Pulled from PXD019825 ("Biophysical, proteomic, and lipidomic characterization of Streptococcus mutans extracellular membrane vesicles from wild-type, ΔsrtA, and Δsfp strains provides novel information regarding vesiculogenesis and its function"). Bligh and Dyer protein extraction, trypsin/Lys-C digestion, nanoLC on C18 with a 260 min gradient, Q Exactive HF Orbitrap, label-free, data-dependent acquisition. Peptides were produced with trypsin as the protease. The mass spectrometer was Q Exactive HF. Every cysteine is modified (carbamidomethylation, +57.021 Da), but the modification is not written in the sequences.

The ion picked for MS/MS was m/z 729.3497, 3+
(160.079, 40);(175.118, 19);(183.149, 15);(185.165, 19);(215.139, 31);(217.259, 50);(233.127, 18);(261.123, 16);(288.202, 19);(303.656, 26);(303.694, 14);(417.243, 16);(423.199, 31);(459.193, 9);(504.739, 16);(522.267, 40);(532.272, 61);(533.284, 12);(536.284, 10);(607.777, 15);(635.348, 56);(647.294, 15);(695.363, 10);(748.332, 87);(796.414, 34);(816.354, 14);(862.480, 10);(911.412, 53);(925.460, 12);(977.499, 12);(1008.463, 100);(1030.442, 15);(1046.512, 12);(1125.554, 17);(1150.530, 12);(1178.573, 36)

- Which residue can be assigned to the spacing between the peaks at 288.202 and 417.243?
  A gap of 129.041 fits glutamate (E), residue mass 129.043.

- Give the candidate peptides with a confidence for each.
  #1 VLDGHIINDSNPYTDDEIR - 99%

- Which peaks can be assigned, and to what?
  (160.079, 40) ?;(175.118, 19) y1;(183.149, 15) ?;(185.165, 19) a2;(215.139, 31) ?;(217.259, 50) ?;(233.127, 18) internal PY-CO;(261.123, 16) internal PY;(288.202, 19) y2;(303.656, 26) ?;(303.694, 14) ?;(417.243, 16) y3;(423.199, 31) internal LDGH;(459.193, 9) ?;(504.739, 16) y8(2+);(522.267, 40) b5;(532.272, 61) y4;(533.284, 12) ?;(536.284, 10) ?;(607.777, 15) ?;(635.348, 56) b6;(647.294, 15) y5;(695.363, 10) ?;(748.332, 87) y6;(796.414, 34) ?;(816.354, 14) ?;(862.480, 10) b8;(911.412, 53) y7;(925.460, 12) ?;(977.499, 12) b9;(1008.463, 100) y8;(1030.442, 15) ?;(1046.512, 12) b10-H2O;(1125.554, 17) ?;(1150.530, 12) ?;(1178.573, 36) b11

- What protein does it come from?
  ATP-binding cassette domain-containing protein (IGS65_001580, A0AAX1K491), residues 213 to 231 (other genes whose proteins hold it: 1).

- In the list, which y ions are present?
  y1, y2, y3, y4, y5, y6, y7 and y8.

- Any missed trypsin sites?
  No missed cleavages.